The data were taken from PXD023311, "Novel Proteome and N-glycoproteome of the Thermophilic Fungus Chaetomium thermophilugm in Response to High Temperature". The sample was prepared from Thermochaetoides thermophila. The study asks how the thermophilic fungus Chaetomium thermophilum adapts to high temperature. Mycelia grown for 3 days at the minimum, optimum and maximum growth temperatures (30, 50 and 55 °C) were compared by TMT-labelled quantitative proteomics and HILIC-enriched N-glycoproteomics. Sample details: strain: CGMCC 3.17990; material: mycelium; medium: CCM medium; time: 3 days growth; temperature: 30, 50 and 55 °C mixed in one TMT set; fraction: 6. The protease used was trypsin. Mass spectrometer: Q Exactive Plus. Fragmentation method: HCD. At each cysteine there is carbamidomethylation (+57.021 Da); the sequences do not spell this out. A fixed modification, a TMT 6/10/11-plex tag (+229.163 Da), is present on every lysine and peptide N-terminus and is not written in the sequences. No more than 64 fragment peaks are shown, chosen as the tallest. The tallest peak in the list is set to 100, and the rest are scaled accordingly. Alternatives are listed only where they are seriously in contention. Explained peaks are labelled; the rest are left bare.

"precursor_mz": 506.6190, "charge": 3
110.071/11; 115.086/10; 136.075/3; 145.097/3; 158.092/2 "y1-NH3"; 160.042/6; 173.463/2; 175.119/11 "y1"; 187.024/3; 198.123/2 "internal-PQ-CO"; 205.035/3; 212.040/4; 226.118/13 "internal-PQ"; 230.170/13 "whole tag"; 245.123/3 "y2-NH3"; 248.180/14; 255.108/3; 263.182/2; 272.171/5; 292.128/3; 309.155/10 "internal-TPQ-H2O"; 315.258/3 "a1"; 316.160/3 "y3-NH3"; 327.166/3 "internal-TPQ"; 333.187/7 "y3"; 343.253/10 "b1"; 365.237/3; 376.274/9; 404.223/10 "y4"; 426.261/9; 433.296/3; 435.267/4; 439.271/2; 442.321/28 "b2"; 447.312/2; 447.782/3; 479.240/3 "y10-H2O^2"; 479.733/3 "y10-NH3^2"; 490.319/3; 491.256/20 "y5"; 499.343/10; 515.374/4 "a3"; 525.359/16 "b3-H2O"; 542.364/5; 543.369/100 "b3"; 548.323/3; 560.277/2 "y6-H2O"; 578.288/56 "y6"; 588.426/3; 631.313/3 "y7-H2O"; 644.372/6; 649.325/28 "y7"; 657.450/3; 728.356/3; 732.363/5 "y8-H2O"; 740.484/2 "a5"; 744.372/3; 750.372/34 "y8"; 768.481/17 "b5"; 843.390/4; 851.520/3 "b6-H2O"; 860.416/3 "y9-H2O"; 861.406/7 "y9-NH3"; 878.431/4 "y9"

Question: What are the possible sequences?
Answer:
  LVTPQTASSAASR 0.99

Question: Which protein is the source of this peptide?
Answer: Putative autophagy protein (CTHT_0002060, G0RZ84, Chaetomium thermophilum), residues 263 to 275.

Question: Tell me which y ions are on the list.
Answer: y1, y3, y4, y5, y6, y7, y8 and y9.